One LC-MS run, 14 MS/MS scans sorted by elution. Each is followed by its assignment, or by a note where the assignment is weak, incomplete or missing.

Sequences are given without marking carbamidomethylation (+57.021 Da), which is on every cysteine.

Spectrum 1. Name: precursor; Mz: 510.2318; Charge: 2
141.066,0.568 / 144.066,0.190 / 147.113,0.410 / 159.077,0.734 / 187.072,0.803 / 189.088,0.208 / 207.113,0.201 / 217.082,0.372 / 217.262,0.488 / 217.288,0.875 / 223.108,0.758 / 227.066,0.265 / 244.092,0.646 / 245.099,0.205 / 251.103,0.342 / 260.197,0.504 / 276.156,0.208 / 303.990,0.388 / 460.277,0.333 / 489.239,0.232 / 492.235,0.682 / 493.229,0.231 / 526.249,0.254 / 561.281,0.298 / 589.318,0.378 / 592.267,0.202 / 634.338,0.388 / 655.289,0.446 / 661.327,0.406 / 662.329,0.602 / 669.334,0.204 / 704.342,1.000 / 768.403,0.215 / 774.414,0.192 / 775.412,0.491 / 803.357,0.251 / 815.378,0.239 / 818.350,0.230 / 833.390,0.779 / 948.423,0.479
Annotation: y1 = 147.113, a2 = 159.077, b2 = 187.072, y2 = 260.197, y4 = 460.277, y5 = 589.318, y6 = 704.342, y7-H2O = 815.378, y7 = 833.390, y8 = 948.423
Putative peptide: ADEDEAELK
Est. probability: 99%
Elemental formula: C41H66N10O20
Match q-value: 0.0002
Taxon: Bos taurus

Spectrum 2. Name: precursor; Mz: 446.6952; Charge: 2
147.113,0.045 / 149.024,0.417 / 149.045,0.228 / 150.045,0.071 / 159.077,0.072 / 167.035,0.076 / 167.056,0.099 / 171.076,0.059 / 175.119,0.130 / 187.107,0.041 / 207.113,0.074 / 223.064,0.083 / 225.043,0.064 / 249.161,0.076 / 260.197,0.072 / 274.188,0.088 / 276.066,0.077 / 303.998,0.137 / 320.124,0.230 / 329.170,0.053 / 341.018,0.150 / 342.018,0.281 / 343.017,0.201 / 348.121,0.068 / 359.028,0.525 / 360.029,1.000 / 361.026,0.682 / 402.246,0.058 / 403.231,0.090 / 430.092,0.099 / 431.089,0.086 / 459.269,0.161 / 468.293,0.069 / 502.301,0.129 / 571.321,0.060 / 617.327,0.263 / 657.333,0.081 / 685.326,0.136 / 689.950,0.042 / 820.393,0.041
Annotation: y1 = 175.119, y2 = 274.188, b2 = 276.066, y3 = 403.231, y4 = 502.301, y5 = 617.327
Putative peptide: DCDVEVR
Est. probability: 90%
Elemental formula: C34H57N11O15S
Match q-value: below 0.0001
Taxon: Bos taurus

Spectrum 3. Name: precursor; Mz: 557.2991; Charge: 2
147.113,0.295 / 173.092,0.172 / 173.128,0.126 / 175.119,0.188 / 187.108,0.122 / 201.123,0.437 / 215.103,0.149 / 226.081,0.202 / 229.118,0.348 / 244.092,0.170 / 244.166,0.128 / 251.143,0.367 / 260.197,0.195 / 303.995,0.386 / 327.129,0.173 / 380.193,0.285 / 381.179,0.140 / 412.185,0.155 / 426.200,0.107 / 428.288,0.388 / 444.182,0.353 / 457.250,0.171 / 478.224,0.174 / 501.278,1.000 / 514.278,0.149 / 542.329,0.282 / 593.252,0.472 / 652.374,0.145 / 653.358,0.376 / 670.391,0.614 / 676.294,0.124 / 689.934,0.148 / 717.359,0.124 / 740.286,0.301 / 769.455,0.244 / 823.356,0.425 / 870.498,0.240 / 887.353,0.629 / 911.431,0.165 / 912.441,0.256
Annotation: y1 = 147.113, b2-H2O = 226.081, b2 = 244.092, y2 = 260.197, b3-H2O = 327.129, b4-H2O = 426.200, y4 = 428.288, y5 = 542.329, y6-NH3 = 653.358, y6 = 670.391, y7 = 769.455, y8 = 870.498
Putative peptide: ENTVQNPALK
Est. probability: 99%
Elemental formula: C47H80N14O17
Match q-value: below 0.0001
Taxon: Bos taurus
Probable co-eluting peptide: VEFM[Oxidation]DDTSR (2+, m/z 558.24): y1 = 175.119, b2 = 229.118, y4 = 478.224, y5 = 593.252, y6 = 740.286, y7 = 887.353

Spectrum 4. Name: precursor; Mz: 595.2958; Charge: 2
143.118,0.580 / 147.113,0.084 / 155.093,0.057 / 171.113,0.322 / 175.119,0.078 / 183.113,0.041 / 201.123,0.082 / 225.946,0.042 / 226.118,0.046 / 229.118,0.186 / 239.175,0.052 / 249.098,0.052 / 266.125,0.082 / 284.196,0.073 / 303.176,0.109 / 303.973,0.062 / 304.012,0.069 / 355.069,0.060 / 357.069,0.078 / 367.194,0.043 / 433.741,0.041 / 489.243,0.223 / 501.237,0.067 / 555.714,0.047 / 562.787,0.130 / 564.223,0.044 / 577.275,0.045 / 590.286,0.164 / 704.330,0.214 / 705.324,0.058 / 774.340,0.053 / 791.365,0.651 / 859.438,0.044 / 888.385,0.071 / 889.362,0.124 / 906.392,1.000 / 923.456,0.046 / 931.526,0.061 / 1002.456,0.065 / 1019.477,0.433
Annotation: a2 = 143.118, b2 = 171.113, y1 = 175.119, int ID-CO = 201.123, int ID = 229.118, b3 = 284.196, y2 = 303.176, y4 = 489.243, y9-H2O++ = 501.237, y5 = 590.286, y6 = 704.330, y7-NH3 = 774.340, y7 = 791.365, y8-H2O = 888.385, y8-NH3 = 889.362, y8 = 906.392, y9-NH3 = 1002.456, y9 = 1019.477
Putative peptide: GIIDSNTGEQR
Est. probability: 99%
Elemental formula: C47H80N16O20
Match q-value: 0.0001
Taxon: Bos taurus

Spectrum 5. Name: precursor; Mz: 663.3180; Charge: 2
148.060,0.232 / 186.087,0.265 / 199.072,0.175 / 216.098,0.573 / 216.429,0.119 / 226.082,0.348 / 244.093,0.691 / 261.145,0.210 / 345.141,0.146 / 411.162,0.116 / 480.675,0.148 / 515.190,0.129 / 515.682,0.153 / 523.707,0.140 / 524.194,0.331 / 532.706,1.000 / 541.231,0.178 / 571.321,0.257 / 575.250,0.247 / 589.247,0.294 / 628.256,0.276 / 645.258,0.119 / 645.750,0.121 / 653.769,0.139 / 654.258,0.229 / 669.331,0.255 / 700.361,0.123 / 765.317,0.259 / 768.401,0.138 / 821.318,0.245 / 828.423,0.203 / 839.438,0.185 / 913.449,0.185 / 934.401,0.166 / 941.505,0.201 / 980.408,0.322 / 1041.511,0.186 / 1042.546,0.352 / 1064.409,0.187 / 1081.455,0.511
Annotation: y7 = 669.331, y8 = 768.401, y9 = 839.438
Putative peptide: EEEVAVGEGPGPR
Est. probability: 90%
Elemental formula: C55H88N16O22
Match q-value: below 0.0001
Probable co-eluting peptide: ANVTLQEPQGAAK (2+, m/z 663.85): b2 = 186.087, y6 = 571.321, y7 = 700.361, y8 = 828.423, y9 = 941.505, y10 = 1042.546

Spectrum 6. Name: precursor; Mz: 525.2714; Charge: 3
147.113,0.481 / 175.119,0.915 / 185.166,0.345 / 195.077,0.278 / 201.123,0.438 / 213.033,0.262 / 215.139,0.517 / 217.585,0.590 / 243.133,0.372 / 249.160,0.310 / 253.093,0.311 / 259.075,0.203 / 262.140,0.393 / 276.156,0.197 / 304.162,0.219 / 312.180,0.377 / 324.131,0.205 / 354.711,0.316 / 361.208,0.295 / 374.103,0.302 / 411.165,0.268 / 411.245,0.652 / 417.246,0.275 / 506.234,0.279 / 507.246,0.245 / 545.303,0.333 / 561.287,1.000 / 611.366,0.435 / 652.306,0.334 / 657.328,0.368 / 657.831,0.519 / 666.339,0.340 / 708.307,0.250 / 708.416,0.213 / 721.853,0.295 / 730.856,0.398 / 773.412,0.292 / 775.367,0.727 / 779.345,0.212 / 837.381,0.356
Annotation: y1 = 147.113, a2 = 215.139, b2 = 243.133, y2 = 276.156, y11-H2O++ = 657.328, y11-NH3++ = 657.831, y11++ = 666.339, y12-H2O++ = 721.853, y12++ = 730.856
Putative peptide: IEQVDKEDEVIEK
Est. probability: 90%
Elemental formula: C67H112N16O27
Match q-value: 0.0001
Taxon: Bos taurus

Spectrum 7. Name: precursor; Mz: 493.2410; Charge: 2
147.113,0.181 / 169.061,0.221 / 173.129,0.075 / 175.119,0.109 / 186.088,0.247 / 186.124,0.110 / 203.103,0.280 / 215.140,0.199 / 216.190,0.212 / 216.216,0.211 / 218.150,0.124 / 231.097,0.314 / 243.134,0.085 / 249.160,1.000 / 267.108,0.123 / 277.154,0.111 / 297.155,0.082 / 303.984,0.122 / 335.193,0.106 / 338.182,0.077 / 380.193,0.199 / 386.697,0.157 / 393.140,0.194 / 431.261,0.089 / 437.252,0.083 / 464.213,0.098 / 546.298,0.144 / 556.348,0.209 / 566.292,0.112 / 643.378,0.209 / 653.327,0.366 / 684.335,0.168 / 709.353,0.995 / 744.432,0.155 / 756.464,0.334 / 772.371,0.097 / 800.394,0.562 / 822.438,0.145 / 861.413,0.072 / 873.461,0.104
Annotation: b2-NH3 = 169.061, y1 = 175.119, b2 = 186.088, y2 = 338.182, y3 = 437.252, y4 = 566.292, y5 = 653.327, y6 = 800.394
Putative peptide: GQFSEVYR
Est. probability: 99%
Elemental formula: C44H64N12O14
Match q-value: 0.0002
Taxon: Bos taurus

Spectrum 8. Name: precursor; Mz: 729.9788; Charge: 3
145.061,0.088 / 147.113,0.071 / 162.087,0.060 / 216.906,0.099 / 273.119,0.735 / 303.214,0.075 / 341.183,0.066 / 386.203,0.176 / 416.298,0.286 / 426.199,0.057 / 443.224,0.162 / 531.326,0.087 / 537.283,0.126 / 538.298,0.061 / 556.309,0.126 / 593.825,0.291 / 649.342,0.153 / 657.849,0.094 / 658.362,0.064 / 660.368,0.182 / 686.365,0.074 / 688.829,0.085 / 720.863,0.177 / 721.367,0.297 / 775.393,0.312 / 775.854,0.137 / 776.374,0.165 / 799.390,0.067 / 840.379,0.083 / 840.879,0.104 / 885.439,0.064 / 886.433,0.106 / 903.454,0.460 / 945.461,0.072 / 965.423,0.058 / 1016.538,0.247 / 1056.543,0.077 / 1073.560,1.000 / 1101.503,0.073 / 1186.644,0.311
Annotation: y1 = 147.113, y12++ = 688.829, y14++ = 775.854, y15++ = 840.379, y15++ M+1 = 840.879, y17++ = 965.423
Putative peptide: EESYESSGEHESLTM[Oxidation]ESLK
Est. probability: 90%
Elemental formula: C89H138N22O40S
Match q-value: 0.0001
Taxon: Bos taurus
Probable co-eluting peptide: SGQLGLQDEDLRK (2+, m/z 729.88): b2 = 145.061, b3 = 273.119, y2 = 303.214, b4 = 386.203, y3 = 416.298, b5 = 443.224, y4 = 531.326, b6 = 556.309, y5 = 660.368, y6 = 775.393, b8 = 799.390, y7 = 903.454, y8 = 1016.538, y9 = 1073.560, y10 = 1186.644

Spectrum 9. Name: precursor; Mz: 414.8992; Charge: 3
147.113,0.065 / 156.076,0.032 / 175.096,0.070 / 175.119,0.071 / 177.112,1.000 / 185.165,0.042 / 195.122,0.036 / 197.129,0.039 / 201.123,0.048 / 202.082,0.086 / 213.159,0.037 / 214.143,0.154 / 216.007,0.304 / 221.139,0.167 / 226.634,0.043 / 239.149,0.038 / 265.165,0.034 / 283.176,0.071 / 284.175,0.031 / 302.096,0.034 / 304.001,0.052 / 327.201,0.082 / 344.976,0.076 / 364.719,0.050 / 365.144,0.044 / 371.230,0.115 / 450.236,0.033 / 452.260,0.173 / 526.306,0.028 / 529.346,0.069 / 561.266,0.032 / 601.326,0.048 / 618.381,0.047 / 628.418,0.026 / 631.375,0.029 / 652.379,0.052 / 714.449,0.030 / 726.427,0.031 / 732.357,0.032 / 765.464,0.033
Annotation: y1 = 147.113, b2 = 201.123, y4++ = 226.634, y2 = 284.175, y4 = 452.260, y6 = 652.379, y7 = 765.464
Putative peptide: ISNYLTVPAHK
Est. probability: 90%
Elemental formula: C57H91N15O16
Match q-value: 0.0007
Taxon: Bos taurus

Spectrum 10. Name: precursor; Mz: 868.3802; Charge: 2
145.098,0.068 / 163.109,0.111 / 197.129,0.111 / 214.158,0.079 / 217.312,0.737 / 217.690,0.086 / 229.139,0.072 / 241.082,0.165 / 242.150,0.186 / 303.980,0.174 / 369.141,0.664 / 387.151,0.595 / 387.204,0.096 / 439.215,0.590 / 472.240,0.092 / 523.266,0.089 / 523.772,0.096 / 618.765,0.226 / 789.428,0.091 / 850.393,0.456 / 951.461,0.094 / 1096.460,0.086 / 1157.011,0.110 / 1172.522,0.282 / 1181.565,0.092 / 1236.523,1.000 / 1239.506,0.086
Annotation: b2-H2O = 241.082, int QI = 242.150, b3-H2O = 369.141, b3 = 387.151, y11++ = 618.765, y11-CH4SO = 1172.522, y11 = 1236.523
Putative peptide: EEQIPDGM[Oxidation]CIDVEGK
Est. probability: 60%

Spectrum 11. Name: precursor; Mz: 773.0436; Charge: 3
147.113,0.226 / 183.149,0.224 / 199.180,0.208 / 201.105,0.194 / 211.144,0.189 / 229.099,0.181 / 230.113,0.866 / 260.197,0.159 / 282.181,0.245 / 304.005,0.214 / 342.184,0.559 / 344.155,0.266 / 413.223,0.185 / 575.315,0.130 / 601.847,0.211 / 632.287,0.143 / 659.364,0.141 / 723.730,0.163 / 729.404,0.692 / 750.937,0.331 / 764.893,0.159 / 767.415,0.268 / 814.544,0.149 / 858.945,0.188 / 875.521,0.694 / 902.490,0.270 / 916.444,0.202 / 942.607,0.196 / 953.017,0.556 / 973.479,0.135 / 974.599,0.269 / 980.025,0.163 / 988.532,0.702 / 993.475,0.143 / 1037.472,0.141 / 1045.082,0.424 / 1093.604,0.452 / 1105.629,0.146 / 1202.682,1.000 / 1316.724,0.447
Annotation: y1 = 147.113, a2 = 199.180, y6 = 575.315, y19-NH3++ = 1037.472
Putative peptide: ILQDYIEHQVDDAAMASAAQK
Est. probability: 60%
Next best: GSRGQHQAHSLERVCHCLGK [10%]

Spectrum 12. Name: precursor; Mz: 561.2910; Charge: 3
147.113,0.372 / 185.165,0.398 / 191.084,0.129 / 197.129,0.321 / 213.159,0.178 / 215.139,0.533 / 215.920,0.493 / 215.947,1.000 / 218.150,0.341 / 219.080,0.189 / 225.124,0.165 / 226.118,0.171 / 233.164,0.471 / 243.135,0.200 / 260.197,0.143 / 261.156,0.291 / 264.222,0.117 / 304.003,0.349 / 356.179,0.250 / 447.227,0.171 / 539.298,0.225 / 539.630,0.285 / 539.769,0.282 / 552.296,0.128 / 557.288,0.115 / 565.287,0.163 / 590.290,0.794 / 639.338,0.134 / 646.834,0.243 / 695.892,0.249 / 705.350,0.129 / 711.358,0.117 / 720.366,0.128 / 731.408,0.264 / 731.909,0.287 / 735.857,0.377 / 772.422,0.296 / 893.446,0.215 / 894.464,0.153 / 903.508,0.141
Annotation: y1 = 147.113, a2 = 215.139, y2 = 218.150, b2-H2O = 225.124, b2 = 243.135, y7++ = 447.227, y9++ = 539.769, y10++ = 590.290, y11++ = 646.834, y12-H2O++ = 711.358, y12++ = 720.366, y7 = 893.446
Putative peptide: ELFLTGQHYVFEAK
Est. probability: 99%
Elemental formula: C80H116N18O22
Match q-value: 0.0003
Taxon: Bos taurus

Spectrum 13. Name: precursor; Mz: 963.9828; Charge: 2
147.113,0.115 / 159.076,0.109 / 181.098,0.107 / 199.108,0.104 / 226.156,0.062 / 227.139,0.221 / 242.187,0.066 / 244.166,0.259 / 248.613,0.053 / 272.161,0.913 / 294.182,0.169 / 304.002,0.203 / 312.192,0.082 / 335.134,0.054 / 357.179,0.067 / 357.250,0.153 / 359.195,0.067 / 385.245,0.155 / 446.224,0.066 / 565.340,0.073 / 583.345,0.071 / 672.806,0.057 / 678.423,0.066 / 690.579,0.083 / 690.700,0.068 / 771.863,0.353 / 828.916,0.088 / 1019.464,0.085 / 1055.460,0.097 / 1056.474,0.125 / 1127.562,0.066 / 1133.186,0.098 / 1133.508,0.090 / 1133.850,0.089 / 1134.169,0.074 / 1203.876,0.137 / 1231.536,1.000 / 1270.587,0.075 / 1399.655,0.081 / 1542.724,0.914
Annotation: y1 = 147.113, b2 = 159.076, int PT-H2O = 181.098, int PT = 199.108, a3 = 244.166, b3 = 272.161, int LPT-H2O = 294.182, int LPT = 312.192, a4 = 357.250, y3 = 359.195, b4 = 385.245, y4 = 446.224, b6-H2O = 565.340, b6 = 583.345, y12++ = 672.806, b7-H2O = 678.423, y14++ = 771.863, y9 = 1019.464, y11 = 1231.536, y14 = 1542.724
Putative peptide: SALLPTIPDTEDDISPDK
Est. probability: 90%
Next best: SALLPTIPDTEDDISDPK [10%]
Elemental formula: C83H135N19O33
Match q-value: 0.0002
Taxon: Bos taurus

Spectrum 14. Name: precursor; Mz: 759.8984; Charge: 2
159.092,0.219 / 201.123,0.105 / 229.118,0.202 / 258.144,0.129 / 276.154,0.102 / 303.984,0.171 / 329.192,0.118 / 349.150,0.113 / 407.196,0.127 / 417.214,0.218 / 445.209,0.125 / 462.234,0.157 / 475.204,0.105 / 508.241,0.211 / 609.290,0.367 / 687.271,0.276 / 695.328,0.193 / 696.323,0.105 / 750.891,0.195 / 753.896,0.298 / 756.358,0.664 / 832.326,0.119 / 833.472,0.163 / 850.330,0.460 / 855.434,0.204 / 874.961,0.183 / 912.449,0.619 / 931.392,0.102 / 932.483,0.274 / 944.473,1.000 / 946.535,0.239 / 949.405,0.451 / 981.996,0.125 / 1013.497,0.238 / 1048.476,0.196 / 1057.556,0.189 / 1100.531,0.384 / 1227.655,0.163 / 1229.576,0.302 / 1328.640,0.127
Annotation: imm W = 159.092, y3 = 329.192, b3 = 349.150, b4-NH3 = 445.209, b4 = 462.234, parent-H2O++ = 750.891, y8 = 944.473, y9 = 1057.556, y11 = 1227.655
Putative peptide: QYGIIPWNAFPGR
Est. probability: 90%
Elemental formula: C73H103N19O17
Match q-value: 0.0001
Taxon: Bos taurus

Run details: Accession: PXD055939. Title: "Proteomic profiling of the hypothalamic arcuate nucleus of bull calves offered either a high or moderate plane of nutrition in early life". In terms of species, the sample is from Bos taurus. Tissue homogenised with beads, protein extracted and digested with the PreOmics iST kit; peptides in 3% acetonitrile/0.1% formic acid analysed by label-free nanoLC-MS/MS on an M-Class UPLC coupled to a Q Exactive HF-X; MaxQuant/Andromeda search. Proteins were cut into peptides with trypsin. Acquired with HCD fragmentation.